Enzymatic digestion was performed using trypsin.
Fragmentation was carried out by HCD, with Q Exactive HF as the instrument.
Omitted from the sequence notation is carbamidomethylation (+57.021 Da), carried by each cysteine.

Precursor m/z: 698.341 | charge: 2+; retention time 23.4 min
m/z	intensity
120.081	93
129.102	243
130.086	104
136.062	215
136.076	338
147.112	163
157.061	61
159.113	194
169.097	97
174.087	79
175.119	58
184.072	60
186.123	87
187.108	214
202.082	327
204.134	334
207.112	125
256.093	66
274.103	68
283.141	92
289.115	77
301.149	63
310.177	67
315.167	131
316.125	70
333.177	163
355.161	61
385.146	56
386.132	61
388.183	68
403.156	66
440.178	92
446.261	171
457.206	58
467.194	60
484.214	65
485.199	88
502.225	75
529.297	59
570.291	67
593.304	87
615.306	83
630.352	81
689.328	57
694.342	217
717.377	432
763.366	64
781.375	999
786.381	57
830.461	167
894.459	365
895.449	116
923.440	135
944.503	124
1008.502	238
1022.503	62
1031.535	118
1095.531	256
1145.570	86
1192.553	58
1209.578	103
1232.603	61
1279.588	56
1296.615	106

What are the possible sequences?
VSNSNISTM(ox)LEGK (prob. 99%)

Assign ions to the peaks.
- 781.375: y7
- 717.377: y7-CH4SO
- 894.459: y8
- 204.134: y2
- 202.082: SN internal
- 1095.531: y10
- 129.102: y1-H2O
- 1008.502: y9
- 694.342: y6
- 187.108: b2
- 159.113: a2
- 446.261: y4
- 830.461: y8-CH4SO
- 333.177: y3
- 147.112: y1
- 315.167: y3-H2O
- 944.503: y9-CH4SO
- 1031.535: y10-CH4SO
- 1296.615: y12
- 130.086: y1-NH3
- 1209.578: y11
- 169.097: b2-H2O
- 283.141: b3-H2O
- 485.199: b5-NH3
- 186.123: y2-H2O
- 615.306: b6
- 174.087: SN-CO internal
- 289.115: SNS internal
- 502.225: b5
- 316.125: NSN internal
- 388.183: b4
- 403.156: SNSN internal
- 484.214: b5-H2O
- 763.366: y7-H2O
- 301.149: b3
- 1232.603: y12-CH4SO
- 184.072: SN-H2O internal
- 529.297: y5-CH4SO
- 1192.553: b11
- 1279.588: y12-NH3

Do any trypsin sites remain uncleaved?
Missed cleavages: none.

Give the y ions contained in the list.
y1, y2, y3, y4, y6, y7, y8, y9, y10, y11 and y12.

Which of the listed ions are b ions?
b2, b3, b4, b5, b6 and b11.